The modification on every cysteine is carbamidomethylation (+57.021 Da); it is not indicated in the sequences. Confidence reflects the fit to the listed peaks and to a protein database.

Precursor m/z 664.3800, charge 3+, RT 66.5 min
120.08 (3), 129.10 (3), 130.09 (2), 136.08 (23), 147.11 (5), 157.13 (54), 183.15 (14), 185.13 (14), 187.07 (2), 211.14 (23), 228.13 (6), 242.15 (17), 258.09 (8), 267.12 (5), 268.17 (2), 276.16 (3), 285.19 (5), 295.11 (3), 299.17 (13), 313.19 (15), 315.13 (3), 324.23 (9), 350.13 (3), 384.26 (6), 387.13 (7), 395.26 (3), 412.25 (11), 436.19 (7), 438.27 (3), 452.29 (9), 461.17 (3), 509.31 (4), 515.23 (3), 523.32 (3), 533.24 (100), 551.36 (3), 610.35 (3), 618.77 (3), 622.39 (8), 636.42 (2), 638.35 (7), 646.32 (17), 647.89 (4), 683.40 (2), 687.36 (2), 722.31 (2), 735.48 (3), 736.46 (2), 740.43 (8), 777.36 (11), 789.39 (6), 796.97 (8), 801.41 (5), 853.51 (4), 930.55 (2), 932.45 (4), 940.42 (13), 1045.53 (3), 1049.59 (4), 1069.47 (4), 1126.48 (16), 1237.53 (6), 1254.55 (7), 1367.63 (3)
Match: MGPLINAPHLERVLGFVK
Conf.: 90%
Alternative assignments: none
Mods: none
Calculated monoisotopic mass: 1990.1186 Da
Intensity explained: 8%
Backbone bonds with an ion: 7 of 17
From protein: 4-trimethylaminobutyraldehyde dehydrogenase (Aldh9a1, Q9JLJ2)
Residues: 327-344
Protein's organism: Mus musculus
Ion assignments:
147.11 → y(1)
647.89 → y(11)++
683.40 → y(12)++
740.43 → y(13)++
796.97 → y(14)++
853.51 → y(15)++
930.55 → y(17)++
129.10 → y(1)-H2O
130.09 → y(1)-NH3
120.08 → imm F
Apparently also in the isolation window: AIGAVPLIQGEYMIPCEK (3+, m/z 663.68): b(2) 185.13, b(3) 242.15, y(2) 276.16, b(4) 313.19, b(5) 412.25, y(3) 436.19, b(6) 509.31, y(4) 533.24, b(7) 622.39, y(5) 646.32, b(8) 735.48, y(6) 777.36, y(7) 940.42, y(8) 1069.47, y(9) 1126.48, y(10) 1254.55, y(11) 1367.63

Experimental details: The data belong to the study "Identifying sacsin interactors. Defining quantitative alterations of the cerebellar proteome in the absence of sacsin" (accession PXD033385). The study's record names Homo sapiens and Mus musculus. Experimental condition: strain: C57BL/6; material: cerebellum; genotype: wild type; extract: whole tissue lysate (8 M urea); method: Orbitrap Exploris 480. The digestion used trypsin. Fragmentation by HCD.